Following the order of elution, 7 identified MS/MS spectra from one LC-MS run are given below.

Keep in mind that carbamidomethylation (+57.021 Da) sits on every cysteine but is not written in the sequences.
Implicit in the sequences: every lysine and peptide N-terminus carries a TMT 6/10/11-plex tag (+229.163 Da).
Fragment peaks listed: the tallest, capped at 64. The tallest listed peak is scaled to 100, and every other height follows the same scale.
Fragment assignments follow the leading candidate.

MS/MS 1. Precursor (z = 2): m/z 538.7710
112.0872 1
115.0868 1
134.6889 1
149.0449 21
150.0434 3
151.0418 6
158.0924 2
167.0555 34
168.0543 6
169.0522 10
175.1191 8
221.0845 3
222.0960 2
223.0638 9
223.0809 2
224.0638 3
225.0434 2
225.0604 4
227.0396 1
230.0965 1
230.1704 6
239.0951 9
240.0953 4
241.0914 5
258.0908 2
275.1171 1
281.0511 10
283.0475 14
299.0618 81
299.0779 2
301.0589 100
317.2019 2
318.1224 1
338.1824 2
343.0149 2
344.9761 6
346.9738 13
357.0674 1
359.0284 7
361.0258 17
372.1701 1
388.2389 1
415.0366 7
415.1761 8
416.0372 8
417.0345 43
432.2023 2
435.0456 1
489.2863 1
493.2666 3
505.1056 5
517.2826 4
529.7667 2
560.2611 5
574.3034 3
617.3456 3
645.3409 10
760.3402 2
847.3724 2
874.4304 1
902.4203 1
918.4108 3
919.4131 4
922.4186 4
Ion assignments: y_1 +R at 175.1191; y_3 +PC at 432.2023; y_5 +GA at 560.2611; y_7 +AE at 760.3402; b_1 +S at 317.2019; b_2 +A at 388.2389; b_3 +E at 517.2826; b_4 +G at 574.3034; b_5 +A at 645.3409; b_7 +PC at 902.4203; y_1-NH3 at 158.0924; y_2-NH3 at 318.1224; y_3-NH3 at 415.1761; a_3 at 489.2863; a_5 at 617.3456; a_7 at 874.4304; precursor-H2O 2+ at 529.7667; R-NH3 immonium at 112.0872; whole tag at 230.1704
Peptide call: SAEGAPCR
Reliability: 0.90
Could also be: nothing close
Precursor mass error: -0.8 ppm | Bonds covered: 6 of 7 | Precursor neutral mass: 1075.527 Da

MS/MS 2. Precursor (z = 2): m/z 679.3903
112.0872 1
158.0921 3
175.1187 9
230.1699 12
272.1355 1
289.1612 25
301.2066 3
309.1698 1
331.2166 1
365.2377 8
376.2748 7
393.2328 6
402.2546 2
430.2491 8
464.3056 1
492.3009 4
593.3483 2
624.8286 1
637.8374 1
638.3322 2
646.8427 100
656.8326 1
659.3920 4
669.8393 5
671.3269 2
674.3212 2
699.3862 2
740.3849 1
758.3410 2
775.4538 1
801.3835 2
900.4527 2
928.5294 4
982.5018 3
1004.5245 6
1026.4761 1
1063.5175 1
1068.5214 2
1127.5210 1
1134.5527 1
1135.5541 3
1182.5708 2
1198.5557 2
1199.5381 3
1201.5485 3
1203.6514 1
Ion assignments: y_1 +K at 376.2748; y_4 +PAD at 659.3920; y_7 +PAT at 928.5294; b_1 +A at 301.2066; b_2 +E at 430.2491; b_5 +PAT at 699.3862; b_8 +PAD at 982.5018; a_2 at 402.2546; whole tag at 230.1699
Peptide call: AEPATPADK
Reliability: 0.90
Could also be: nothing close
Precursor mass error: +0.4 ppm | Bonds covered: 4 of 8 | Precursor neutral mass: 1356.766 Da
Probably mixed in: YVTM(+15.99)VNDGGR [z=2] - y_1 at 175.1187; y_3 at 289.1612; b_2 at 492.3009; b_3 at 593.3483; b_4 at 740.3849; b_7 at 1068.5214; b_9 at 1182.5708

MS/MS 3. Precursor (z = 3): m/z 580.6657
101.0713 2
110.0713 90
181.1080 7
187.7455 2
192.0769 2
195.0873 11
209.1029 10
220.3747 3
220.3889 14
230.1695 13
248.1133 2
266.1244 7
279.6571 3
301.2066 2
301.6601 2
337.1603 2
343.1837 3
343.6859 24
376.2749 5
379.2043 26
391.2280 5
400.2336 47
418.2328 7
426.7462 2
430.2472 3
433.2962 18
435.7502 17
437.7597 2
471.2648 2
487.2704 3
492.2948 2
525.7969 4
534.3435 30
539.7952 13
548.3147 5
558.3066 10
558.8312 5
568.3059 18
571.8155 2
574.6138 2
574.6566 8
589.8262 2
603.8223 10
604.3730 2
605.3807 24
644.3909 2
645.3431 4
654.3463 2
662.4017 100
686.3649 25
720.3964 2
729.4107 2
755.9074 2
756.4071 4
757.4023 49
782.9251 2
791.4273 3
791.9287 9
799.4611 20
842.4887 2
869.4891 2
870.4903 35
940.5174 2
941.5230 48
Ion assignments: y_1 +K at 376.2749; y_2 +G at 433.2962; y_3 +T at 534.3435; y_4 +A at 605.3807; y_5 +G at 662.4017; y_6 +H at 799.4611; y_6 2+ at 400.2336; y_7 2+ +A at 435.7502; y_8 2+ +I at 492.2948; y_13 2+ at 720.3964; b_1 +A at 301.2066; b_2 +E at 430.2472; b_3 +G at 487.2704; b_4 +A at 558.3066; b_5 +Q at 686.3649; b_6 +A at 757.4023; b_7 +I at 870.4903; b_8 +A at 941.5230; b_9 2+ +H at 539.7952; b_10 2+ +G at 568.3059; b_11 2+ +A at 603.8223; b_12 2+ +T at 654.3463; y_5-H2O at 644.3909; y_6-H2O 2+ at 391.2280; y_7-H2O 2+ at 426.7462; b_12-H2O 2+ at 645.3431; a_6 at 729.4107; a_7 at 842.4887; precursor-H2O 3+ at 574.6566; int AH-CO at 181.1080; int HG at 195.0873; int AH at 209.1029; int AHG at 266.1244; int AHGA at 337.1603; Q immonium at 101.0713; H immonium at 110.0713; whole tag at 230.1695
Peptide call: AEGAQAIAHGATGK
Reliability: 0.99
Could also be: nothing close
Precursor mass error: +1.2 ppm | Bonds covered: 13 of 13 | Source protein: Argininosuccinate synthase (argG, A0A6P1ZFM9) | Precursor neutral mass: 1738.975 Da

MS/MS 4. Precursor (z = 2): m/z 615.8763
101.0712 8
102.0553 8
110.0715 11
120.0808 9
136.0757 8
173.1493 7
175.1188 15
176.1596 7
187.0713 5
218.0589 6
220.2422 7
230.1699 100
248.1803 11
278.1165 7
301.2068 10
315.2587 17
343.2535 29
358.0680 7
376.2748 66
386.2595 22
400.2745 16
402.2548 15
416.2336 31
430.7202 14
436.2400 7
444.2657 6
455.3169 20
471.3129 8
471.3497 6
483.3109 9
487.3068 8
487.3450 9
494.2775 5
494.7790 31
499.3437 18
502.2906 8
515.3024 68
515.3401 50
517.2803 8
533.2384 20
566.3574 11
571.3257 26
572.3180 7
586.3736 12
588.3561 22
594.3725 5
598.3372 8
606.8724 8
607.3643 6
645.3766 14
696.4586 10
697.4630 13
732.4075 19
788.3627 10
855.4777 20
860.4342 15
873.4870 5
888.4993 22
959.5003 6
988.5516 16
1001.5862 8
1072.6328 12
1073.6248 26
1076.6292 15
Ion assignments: y_1 +K at 376.2748; y_3 +PD at 588.3561; y_4 +G at 645.3766; y_5 +S at 732.4075; y_7 +GV at 888.4993; b_1 +I at 343.2535; b_2 +G at 400.2745; b_3 +V at 499.3437; b_4 +S at 586.3736; b_7 +GPD at 855.4777; y_3-NH3 at 571.3257; y_7-NH3 2+ at 436.2400; a_1 at 315.2587; a_3 at 471.3497; precursor-H2O 2+ at 606.8724; precursor-NH3 2+ at 607.3643; whole tag at 230.1699
Peptide call: IGVSGPDK
Reliability: 0.99
Could also be: nothing close
Precursor mass error: -0.4 ppm | Bonds covered: 6 of 7 | Precursor neutral mass: 1229.738 Da

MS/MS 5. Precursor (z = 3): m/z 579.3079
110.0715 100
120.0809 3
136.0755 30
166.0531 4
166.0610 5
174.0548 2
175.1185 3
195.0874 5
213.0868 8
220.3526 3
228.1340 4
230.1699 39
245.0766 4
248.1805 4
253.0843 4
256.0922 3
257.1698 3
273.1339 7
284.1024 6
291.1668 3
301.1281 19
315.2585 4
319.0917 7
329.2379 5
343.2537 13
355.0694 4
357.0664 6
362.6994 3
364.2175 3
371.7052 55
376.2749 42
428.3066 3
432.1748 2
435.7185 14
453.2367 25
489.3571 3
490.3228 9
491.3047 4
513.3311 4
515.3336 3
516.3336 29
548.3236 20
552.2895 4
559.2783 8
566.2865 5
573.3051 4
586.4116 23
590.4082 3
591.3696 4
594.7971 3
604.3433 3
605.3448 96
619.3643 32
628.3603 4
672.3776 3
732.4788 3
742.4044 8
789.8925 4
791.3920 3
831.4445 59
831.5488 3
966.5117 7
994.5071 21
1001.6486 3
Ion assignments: y_1 +K at 376.2749; y_2 +D at 491.3047; y_3 +G at 548.3236; y_4 +G at 605.3448; y_5 +H at 742.4044; y_5 2+ at 371.7052; y_6 2+ +Y at 453.2367; y_8 2+ +PD at 559.2783; b_1 +L at 343.2537; b_2 +F at 490.3228; b_3 +E at 619.3643; b_5 +PD at 831.4445; b_6 +Y at 994.5071; b_7 2+ +H at 566.2865; b_8 2+ +G at 594.7971; y_5-H2O 2+ at 362.6994; a_1 at 315.2585; a_3 at 591.3696; a_6 at 966.5117; precursor-H2O 3+ at 573.3051; int HG at 195.0874; int PD at 213.0868; int YH-CO at 273.1339; int YH at 301.1281; H immonium at 110.0715; F immonium at 120.0809; Y immonium at 136.0755; whole tag at 230.1699
Peptide call: LFEPDYHGGDK
Reliability: 0.99
Could also be: nothing close
Precursor mass error: +2.1 ppm | Bonds covered: 9 of 10 | Precursor neutral mass: 1734.902 Da

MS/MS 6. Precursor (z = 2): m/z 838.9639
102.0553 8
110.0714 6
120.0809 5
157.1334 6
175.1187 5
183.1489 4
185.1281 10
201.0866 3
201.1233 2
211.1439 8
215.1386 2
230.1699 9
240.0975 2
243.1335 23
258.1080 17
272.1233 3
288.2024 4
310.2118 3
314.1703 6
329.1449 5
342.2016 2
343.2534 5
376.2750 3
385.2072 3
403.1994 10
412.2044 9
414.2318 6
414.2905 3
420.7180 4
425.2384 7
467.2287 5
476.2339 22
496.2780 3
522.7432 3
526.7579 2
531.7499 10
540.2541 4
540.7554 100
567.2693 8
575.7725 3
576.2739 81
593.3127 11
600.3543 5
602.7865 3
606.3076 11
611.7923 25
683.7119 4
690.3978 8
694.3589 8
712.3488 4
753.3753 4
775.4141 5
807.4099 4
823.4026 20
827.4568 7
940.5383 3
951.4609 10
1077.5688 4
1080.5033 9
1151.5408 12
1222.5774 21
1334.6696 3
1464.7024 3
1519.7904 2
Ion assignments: y_1 +R at 175.1187; y_2 +I at 288.2024; y_10 at 1077.5688; y_13 +AAD at 1334.6696; b_1 +L at 343.2534; b_2 +A at 414.2905; b_4 +AD at 600.3543; E immonium at 102.0553; F immonium at 120.0809; whole tag at 230.1699
Peptide call: LAADALFAGSNEIR
Reliability: 0.90
Could also be: nothing close
Precursor mass error: +2.2 ppm | Bonds covered: 5 of 13 | Source protein: DUF2207 domain-containing protein (DQK91_17735, A0A6P1ZFX4) | Precursor neutral mass: 1675.913 Da

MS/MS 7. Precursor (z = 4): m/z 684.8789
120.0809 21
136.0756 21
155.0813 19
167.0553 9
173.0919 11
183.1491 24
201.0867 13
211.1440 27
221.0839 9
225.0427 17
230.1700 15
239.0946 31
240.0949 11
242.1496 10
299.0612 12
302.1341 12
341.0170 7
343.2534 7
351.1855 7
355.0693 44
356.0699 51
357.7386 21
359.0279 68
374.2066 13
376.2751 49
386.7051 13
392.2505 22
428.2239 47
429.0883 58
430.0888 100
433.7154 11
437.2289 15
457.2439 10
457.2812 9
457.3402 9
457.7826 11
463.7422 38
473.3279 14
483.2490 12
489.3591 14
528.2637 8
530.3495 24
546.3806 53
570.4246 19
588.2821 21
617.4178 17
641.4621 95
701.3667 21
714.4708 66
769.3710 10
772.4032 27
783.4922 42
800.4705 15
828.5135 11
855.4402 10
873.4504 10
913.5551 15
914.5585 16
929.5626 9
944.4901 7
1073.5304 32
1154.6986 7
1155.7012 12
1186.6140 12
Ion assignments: y_1 +K at 376.2751; y_2 +L at 489.3591; y_3 +G at 546.3806; y_4 +A at 617.4178; y_5 +P at 714.4708; y_5 2+ at 357.7386; y_6 +N at 828.5135; y_7 +T at 929.5626; b_4 at 588.2821; b_5 +L at 701.3667; b_6 +A at 772.4032; b_7 +T at 873.4504; b_8 +A at 944.4901; b_9 +E at 1073.5304; b_10 +I at 1186.6140; b_7-H2O at 855.4402; int AGL at 242.1496; int TAE at 302.1341; int PIY at 374.2066; F immonium at 120.0809; Y immonium at 136.0756; whole tag at 230.1700
Peptide call: GGDELATAEIPIYTFTNPAGLK
Reliability: 0.99
Could also be: nothing close
Precursor mass error: +2.8 ppm | Bonds covered: 14 of 21 | Source protein: Flagellar basal-body rod protein FlgG (flgG, A0A6P1ZHV7) | Precursor neutral mass: 2735.486 Da

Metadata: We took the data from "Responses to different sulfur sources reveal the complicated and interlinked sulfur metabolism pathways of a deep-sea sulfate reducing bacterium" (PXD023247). The sample was prepared from Oceanidesulfovibrio marinus. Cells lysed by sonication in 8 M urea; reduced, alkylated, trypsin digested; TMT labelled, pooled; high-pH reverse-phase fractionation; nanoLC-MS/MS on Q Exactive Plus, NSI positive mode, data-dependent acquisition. The sample: run type: fraction series; strain: CS1; material: cells. Protein digestion was performed with trypsin. Setup: Q Exactive Plus, HCD.